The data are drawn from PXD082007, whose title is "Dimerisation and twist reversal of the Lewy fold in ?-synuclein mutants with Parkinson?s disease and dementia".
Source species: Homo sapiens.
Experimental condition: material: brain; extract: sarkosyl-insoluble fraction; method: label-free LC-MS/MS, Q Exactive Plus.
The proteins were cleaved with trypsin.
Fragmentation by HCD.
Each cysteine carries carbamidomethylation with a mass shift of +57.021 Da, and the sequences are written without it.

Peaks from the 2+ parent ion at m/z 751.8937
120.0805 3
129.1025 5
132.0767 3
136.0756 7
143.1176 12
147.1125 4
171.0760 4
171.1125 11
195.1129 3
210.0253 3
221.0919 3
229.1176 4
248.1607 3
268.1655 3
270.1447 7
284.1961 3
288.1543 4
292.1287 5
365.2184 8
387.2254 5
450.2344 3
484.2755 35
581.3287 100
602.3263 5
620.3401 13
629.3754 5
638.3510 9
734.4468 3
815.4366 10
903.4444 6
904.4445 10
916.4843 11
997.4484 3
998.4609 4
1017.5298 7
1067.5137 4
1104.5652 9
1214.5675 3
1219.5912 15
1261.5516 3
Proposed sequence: GIIDSTTGEQRQVV
ID confidence: 0.99
Chemical formula: C62H107N19O24; Monoisotopic mass: 1501.7736 Da; Mass error: -0.5 ppm; Matched intensity: 24%; Backbone bonds with an ion: 7 of 13; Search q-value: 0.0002; Neutral mass: 1501.773 Da; Cleavage: one end was not made by the enzyme; Residues whose order the peaks leave open: G1-I2, G8-E9, Q10-V14
Matched peaks: 143.1176 [a2], 171.1125 [b2], 284.1961 [b3], 450.2344 [y8-NH3^2], 629.3754 [y5], 815.4366 [y7], 916.4843 [y8], 1017.5298 [y9], 1104.5652 [y10], 1219.5912 [y11]